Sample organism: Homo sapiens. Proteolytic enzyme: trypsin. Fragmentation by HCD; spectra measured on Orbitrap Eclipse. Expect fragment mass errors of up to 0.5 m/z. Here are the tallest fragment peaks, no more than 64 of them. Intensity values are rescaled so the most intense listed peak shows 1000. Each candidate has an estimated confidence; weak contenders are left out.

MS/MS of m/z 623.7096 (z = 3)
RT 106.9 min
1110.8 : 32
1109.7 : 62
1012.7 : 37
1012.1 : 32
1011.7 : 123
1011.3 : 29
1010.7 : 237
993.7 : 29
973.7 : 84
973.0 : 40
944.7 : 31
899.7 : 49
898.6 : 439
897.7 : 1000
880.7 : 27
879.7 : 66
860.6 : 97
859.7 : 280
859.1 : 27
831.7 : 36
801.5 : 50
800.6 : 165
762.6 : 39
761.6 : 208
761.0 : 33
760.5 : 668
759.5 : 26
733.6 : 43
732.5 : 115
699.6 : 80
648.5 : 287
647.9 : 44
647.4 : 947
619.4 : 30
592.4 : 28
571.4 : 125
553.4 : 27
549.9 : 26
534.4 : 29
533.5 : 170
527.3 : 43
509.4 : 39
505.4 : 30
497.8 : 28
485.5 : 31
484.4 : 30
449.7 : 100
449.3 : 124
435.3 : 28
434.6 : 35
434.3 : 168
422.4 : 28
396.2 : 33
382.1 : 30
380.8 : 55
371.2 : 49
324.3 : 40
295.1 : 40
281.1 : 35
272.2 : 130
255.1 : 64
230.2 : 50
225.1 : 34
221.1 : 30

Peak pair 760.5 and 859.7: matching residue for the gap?
The interval measures 99.2 and matches valine (V), residue mass 99.1.

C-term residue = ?
Arginine (R).

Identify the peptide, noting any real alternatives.
(+304.21)-EVNIVLPTQSIVPR (secure)

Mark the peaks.
mz,ion
272.2,y2
371.2,y3
434.3,b1
449.3,y8^2
484.4,y4
505.4,a2
533.5,b2
534.4,b2 M+1
553.4,y5-H2O
571.4,y5
619.4,a3
647.4,b3
699.6,y6
732.5,a4
760.5,b4
800.6,y7
801.5,y7 M+1
859.7,b5
860.6,b5 M+1
897.7,y8
898.6,y8 M+1
1010.7,y9
1109.7,y10
1110.8,y10 M+1

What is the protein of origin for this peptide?
Nitric oxide-associated protein 1 (NOA1, Q8NC60), residues 514 to 527.

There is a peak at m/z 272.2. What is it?
m/z 272.2 is identified as y2, representing the last 2 residues (PR), charge 1+.